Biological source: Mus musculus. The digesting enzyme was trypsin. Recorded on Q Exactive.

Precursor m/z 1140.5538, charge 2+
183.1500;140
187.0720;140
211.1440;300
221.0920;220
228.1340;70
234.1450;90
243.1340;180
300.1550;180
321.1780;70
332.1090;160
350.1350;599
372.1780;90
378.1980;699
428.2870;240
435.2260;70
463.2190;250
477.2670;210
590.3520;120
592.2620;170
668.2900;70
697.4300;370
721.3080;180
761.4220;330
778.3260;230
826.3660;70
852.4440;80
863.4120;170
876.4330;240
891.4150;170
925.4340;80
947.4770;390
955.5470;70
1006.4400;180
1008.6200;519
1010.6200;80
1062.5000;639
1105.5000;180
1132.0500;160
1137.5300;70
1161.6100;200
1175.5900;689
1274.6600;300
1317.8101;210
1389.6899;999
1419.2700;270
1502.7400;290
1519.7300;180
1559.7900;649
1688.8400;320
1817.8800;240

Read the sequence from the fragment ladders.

Converting the precursor at m/z 1140.5538 (2+) to neutral mass gives 2279.093 Da.

Here is the y series, read from the C-terminus and starting from water plus a proton (19.018):
y2 234.1450: +215.1272 = a gap, perhaps K + S
y3 321.1780: +87.0330 = S
y4 378.1980: +57.0200 = G
y5 477.2670: +99.0690 = V
y6 590.3520: +113.0850 = L/I
y8 761.4220: +171.0700 = a gap, perhaps G + N
y9 876.4330: +115.0110 = D
y10 947.4770: +71.0440 = A
y11 1062.5000: +115.0230 = D
y12 1175.5900: +113.0900 = L/I
y13 1274.6600: +99.0700 = V
y14 1389.6899: +115.0299 = D
y16 1559.7900: +170.1001 = a gap, perhaps A + V, or G + L/I
y17 1688.8400: +129.0500 = E
y18 1817.8800: +129.0400 = E
The last y ion falls 462.22 short of MH+, which corresponds to an unresolved gap

Start at 1.007 (a proton) and follow the b series from the N-terminus:
b2 221.0920: +220.0847 = a gap, perhaps G + Y
b3 350.1350: +129.0430 = E
b4 463.2190: +113.0840 = L/I
b5 592.2620: +129.0430 = E
b6 721.3080: +129.0460 = E
b7 778.3260: +57.0180 = G
b8 891.4150: +113.0890 = L/I
b9 1006.4400: +115.0250 = D
b10 1105.5000: +99.0600 = V

The steps fix <gap 220.0847>ELEEGLDVLDAD<gap 171.0700>LVGS<gap 215.1272>, where a mass stands for residues that they leave open. L = Leu or Ile.

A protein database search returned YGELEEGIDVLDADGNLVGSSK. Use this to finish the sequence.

YG accounts for the 220.0847 gap (calc. 220.085).
GN accounts for the 171.0700 gap (calc. 171.064).
SK accounts for the 215.1272 gap (calc. 215.127).
Peptide mass: 2279.081 Da (calculated).

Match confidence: strong
Labelled peaks: 187.0720 -> int GE; 221.0920 -> b2; 228.1340 -> int NL; 234.1450 -> y2; 243.1340 -> int EL; 300.1550 -> int GEL; 321.1780 -> y3; 350.1350 -> b3; 372.1780 -> int ELE; 378.1980 -> y4; 435.2260 -> a4; 463.2190 -> b4; 477.2670 -> y5; 590.3520 -> y6; 592.2620 -> b5; 721.3080 -> b6; 761.4220 -> y8; 778.3260 -> b7; 863.4120 -> a8; 876.4330 -> y9; 891.4150 -> b8; 947.4770 -> y10; 1006.4400 -> b9; 1062.5000 -> y11; 1105.5000 -> b10; 1175.5900 -> y12; 1274.6600 -> y13; 1389.6899 -> y14; 1559.7900 -> y16; 1688.8400 -> y17; 1817.8800 -> y18